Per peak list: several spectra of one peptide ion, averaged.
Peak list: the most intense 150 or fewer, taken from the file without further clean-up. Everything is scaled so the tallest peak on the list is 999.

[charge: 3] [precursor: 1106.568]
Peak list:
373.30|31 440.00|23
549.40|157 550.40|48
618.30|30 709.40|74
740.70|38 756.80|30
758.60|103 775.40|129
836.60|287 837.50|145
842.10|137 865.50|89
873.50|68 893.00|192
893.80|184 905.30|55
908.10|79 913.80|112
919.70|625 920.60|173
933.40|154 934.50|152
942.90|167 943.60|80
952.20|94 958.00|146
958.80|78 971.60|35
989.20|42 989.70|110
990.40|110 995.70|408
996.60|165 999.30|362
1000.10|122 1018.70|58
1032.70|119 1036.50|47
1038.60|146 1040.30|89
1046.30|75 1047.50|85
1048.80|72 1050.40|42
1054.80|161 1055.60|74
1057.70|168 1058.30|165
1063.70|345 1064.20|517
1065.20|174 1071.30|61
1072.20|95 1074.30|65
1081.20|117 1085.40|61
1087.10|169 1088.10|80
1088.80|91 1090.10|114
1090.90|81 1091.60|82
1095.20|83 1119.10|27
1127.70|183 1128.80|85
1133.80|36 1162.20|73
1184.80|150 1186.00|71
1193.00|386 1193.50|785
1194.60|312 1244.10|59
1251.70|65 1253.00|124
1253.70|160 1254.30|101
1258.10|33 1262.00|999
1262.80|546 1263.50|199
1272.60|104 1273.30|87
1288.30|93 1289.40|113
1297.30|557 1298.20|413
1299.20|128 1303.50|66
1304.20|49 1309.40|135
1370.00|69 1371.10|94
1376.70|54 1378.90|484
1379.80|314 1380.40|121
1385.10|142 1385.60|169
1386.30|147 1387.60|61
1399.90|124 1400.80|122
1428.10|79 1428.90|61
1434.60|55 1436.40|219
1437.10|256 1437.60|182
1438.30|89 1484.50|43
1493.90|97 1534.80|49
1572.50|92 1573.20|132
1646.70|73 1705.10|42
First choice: FGELDYAHMKELVLGVVSHNFRPEFINR (99%)
Elemental formula: C152H229N41O41S; Cleavages seen: 11 of 27; Taxon: Escherichia coli; Order taken from the database: F1-L4, M9-E11, L12-L14, G15-H19, N20-R22, P23-E24, F25-N27
Assigned peaks:
549.40: y4
550.40: y4 13C
836.60: y14++
919.70: y23+++
942.90: y16++ or b17-H2O++
999.30: y17++
1054.80: b19-H2O++ or y18-H2O++
1063.70: b19++ or y18++
1193.00: y9
1193.50: y20++
1262.00: y21++
1263.50: b22-H2O++
1272.60: b22++
1297.30: y22++
1378.90: y23++
1385.60: b24++
1399.90: y11-NH3
1400.80: y11-NH3 13C
1436.40: y24++
1572.50: b27++

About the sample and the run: Sample: Escherichia coli. Fragmentation method: CID. Expect fragment mass errors of up to 0.5 m/z.